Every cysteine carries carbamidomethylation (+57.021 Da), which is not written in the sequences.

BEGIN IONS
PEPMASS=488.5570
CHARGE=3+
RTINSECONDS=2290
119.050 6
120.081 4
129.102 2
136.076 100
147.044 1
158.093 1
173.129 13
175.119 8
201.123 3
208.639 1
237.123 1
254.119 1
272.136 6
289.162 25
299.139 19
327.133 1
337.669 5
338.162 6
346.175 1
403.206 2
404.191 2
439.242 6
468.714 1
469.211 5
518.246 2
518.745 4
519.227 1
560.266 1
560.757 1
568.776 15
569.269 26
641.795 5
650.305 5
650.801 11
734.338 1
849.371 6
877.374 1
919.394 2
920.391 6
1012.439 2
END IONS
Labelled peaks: 175.119: y1 +R, 289.162: y2 +N, 404.191: y3 +N(deam), 338.162: y5(2+) +RD, 469.211: y7(2+) +FD, 518.745: y8(2+) +V, 569.269: y9(2+) +T, 650.801: y10(2+) +Y, 327.133: b2 +YY, 158.093: y1-17, 272.136: y2-17, 920.391: y7-17, 560.266: y9-18(2+), 560.757: y9-17(2+), 641.795: y10-18(2+), 299.139: a2, 173.129: int(TV-28), 201.123: int(TV), 120.081: imm F, 136.076: imm Y
ID: YYTVFDRDN(deam)NR
Reliability: good, 90%
Elemental formula: C64H90N18O22 | Bond coverage: 8 of 10 | Organism: Homo sapiens | Stretches of unproven order: F5-D6, R7-D8

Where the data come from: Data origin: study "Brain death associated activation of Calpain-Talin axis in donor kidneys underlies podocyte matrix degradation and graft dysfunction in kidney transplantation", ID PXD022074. The sample is from Homo sapiens. The sample: run type: fraction series; material: kidney cortex biopsy, pooled; fraction: gel slice 18. Proteolysis: trypsin. The measurements were made on Q Exactive HF.